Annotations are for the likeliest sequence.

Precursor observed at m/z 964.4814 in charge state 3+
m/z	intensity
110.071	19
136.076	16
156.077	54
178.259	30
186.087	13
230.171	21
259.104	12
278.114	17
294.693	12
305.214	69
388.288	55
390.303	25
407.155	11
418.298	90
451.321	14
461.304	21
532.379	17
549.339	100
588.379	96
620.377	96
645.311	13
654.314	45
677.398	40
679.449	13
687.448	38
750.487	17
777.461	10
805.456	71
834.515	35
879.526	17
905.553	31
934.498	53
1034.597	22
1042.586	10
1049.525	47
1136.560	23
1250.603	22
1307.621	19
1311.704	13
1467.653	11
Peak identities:
- 156.077: y1
- 588.379: y2
- 294.693: y2²⁺
- 687.448: y3
- 834.515: y4
- 905.553: y5
- 1034.597: y6
- 1311.704: y8
- 418.298: b1
- 549.339: b2
- 620.377: b3
- 677.398: b4
- 805.456: b5
- 934.498: b6
- 1049.525: b7
- 1136.560: b8
- 1250.603: b9
- 1307.621: b10
- 1467.653: b11
- 390.303: a1
- 777.461: a5
- 186.087: GQ internal
- 259.104: SNG internal
- 278.114: NY internal
- 407.155: NYE internal
- 532.379: VK[+304.2071] internal
- 679.449: FVK[+304.2071] internal
- 750.487: AFVK[+304.2071] internal
- 110.071: immonium H
- 136.076: immonium Y
- 305.214: cleaved tag
Candidates, best first:
1) [+304.2071]-LMAGQEDSNGC[+57.0215]INYEAFVK[+304.2071]H: near certain, 99%
Molecular formula: C113[13C]14H197N29[15N]4O39S2
Calculated mass: 2890.4239 Da
Share of listed intensity explained: 83%
Backbone bonds with an ion: 18 of 19
Source protein: Myosin light chain 3 (Myl3, P09542)
Residues: 181-200
Species: Mus musculus
Observed mass: 2890.422 Da
Residues whose order the peaks leave open: N13-Y14

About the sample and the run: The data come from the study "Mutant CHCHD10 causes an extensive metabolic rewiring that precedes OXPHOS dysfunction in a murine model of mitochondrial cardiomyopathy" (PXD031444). Material from Mus musculus was analysed. Sample details: material: heart. The digestion used trypsin. The mass spectrometer used was Orbitrap Fusion Lumos, with HCD as the fragmentation method.